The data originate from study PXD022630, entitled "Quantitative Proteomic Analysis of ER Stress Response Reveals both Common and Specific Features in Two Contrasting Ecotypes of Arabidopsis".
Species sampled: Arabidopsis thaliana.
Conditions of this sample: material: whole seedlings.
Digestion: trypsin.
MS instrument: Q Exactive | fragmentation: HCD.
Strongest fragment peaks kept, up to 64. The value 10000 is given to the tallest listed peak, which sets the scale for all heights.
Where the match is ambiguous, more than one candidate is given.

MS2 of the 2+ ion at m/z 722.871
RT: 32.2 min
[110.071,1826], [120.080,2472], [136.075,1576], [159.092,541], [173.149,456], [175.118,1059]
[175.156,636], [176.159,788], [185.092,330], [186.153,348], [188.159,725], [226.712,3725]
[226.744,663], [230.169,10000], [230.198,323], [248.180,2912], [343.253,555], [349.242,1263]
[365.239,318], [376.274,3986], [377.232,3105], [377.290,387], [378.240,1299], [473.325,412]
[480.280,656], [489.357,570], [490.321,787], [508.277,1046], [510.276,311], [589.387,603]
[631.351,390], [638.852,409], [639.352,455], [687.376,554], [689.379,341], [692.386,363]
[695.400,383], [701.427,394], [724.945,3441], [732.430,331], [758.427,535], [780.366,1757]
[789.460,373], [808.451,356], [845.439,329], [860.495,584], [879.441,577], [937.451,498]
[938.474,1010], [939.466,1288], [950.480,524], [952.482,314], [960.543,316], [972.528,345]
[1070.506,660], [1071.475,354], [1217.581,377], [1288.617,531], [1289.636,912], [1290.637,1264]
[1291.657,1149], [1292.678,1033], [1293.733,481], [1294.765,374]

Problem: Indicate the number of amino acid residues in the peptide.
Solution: A total of 8 residues.

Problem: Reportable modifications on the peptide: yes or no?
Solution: Yes. The peptide carries the following: a TMT 6/10/11-plex tag on the N-terminus and a TMT 6/10/11-plex tag on K8.

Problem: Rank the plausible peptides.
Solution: [+229.1629]-FMPSMMDK[+229.1629], very high

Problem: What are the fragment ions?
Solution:
ion	m/z
Imm-F	120.080
tag ion	230.169
a1	349.242
y1	376.274
b1	377.232
b1 13C	378.240
a2	480.280
b2	508.277
b4	692.386
y6	937.451

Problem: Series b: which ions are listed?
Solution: b1, b2 and b4.

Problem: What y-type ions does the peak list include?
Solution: y1 and y6.

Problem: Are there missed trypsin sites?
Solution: None present.

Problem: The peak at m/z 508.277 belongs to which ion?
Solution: The annotation at m/z 508.277 is b2, which stands for the first 2 residues (FM), charge 1+.